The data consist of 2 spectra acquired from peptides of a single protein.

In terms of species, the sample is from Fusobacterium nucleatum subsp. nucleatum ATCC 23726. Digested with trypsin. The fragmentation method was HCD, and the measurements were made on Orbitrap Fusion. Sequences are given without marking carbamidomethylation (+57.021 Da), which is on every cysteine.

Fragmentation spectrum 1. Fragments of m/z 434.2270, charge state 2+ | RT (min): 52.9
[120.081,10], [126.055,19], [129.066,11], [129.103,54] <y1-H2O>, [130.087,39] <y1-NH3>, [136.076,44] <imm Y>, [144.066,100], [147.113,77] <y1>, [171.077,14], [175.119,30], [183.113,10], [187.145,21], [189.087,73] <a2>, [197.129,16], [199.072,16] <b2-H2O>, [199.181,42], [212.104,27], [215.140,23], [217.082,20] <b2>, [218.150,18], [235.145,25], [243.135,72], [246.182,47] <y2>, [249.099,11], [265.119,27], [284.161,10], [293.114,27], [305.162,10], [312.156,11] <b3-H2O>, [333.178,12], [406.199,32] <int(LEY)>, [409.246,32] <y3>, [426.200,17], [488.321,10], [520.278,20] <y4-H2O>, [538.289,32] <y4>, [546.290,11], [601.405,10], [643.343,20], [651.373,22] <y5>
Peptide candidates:
1) DTLEYVK | firm, 98%

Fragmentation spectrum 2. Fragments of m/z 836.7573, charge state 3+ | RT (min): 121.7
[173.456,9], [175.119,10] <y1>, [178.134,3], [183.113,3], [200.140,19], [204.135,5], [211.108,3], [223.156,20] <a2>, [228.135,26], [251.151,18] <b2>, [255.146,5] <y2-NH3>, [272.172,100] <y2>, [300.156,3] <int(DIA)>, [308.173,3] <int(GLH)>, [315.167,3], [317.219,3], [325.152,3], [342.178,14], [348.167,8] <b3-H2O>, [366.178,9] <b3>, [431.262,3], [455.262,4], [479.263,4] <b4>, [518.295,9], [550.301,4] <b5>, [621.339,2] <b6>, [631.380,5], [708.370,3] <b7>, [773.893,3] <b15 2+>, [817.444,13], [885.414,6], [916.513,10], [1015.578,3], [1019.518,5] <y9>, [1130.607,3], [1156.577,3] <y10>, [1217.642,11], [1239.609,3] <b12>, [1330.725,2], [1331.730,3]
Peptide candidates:
1) HLDIAASLTMEGLHGIIDAYDPR | firm, 99%
Likely co-fragmented peptide: NLNISDVVGEISNIGK, 2+, precursor 836.45. Ions: y2 204.135, b2 228.135, y3 317.219, b3 342.178, y4 431.262, b4 455.262, y5 518.295, y6 631.380, y8 817.444, y9 916.513, y10 1015.578, y11 1130.607, y12 1217.642, y13 1330.725

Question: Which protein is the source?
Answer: Histidine ammonia-lyase 1 (hutH1, Q8RFC2).

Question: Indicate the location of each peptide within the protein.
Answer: HLDIAASLTMEGLHGIIDAYDPR (223-245), DTLEYVK (298-304).

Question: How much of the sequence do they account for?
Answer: 30 of 516 residues; coverage 6%.